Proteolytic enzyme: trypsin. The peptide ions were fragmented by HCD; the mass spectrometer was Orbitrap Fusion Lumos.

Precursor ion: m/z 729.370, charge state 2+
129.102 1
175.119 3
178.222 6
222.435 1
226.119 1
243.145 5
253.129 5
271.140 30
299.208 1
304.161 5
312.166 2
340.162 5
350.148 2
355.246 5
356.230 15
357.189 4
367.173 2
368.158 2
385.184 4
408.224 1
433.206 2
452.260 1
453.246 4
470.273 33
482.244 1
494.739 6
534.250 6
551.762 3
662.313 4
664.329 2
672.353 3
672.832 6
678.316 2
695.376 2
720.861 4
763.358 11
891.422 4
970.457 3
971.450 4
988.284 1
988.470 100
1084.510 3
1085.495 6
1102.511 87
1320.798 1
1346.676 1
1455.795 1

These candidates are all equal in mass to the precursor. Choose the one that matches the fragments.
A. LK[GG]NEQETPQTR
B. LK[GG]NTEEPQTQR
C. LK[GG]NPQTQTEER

The peptide is LK[GG]NPQTQTEER (C).

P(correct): 99%
Fragment assignments: 175.119: y_1, 226.119: int. PQ, 304.161: y_2, 340.162: int. NPQ, 356.230: b_2, 357.189: int. K[GG]N, 433.206: y_3, 452.260: b_3-H2O, 453.246: b_3-NH3, 470.273: b_3, 494.739: y_8²⁺, 534.250: y_4, 551.762: y_9²⁺, 662.313: y_5, 672.832: y_10²⁺, 695.376: b_5, 720.861: precursor-NH3²⁺, 763.358: y_6, 891.422: y_7, 970.457: y_8-H2O, 971.450: y_8-NH3, 988.470: y_8, 1084.510: y_9-H2O, 1085.495: y_9-NH3, 1102.511: y_9